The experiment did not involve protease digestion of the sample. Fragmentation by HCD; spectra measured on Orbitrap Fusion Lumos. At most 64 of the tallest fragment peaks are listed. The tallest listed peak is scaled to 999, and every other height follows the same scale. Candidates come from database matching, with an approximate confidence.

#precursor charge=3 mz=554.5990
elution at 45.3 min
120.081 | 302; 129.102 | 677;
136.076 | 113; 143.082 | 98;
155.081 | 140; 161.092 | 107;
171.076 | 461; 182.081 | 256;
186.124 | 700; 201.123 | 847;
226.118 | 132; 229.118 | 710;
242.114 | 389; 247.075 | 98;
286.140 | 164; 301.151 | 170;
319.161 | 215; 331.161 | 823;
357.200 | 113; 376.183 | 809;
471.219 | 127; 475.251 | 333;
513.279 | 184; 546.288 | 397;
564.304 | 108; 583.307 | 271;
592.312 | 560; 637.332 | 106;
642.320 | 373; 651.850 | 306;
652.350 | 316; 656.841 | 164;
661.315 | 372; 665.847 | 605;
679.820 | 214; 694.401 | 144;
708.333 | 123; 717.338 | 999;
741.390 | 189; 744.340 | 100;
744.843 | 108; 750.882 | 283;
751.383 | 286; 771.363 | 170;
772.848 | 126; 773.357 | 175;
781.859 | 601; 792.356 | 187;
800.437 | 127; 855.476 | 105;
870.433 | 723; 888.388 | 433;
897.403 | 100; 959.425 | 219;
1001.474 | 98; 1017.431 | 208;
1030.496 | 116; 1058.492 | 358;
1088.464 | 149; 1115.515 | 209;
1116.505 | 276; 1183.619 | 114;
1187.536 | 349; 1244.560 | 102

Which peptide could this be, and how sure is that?
VEGAREVEMDAVGKDG (0.99)

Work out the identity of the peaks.
186.124: int. GK; 201.123: a2; 229.118: b2; 247.075: int. MD; 286.140: b3; 301.151: y3-H2O; 319.161: y3; 331.161: y7++; 376.183: y4; 475.251: y5; 513.279: b5; 546.288: y6; 642.320: b6; 661.315: y7; 679.820: y13-H2O++; 708.333: y14-H2O++; 717.338: y14++; 741.390: b7; 772.848: y15-H2O++; 781.859: y15++; 792.356: y8; 870.433: b8; 1001.474: b9; 1116.505: b10; 1187.536: b11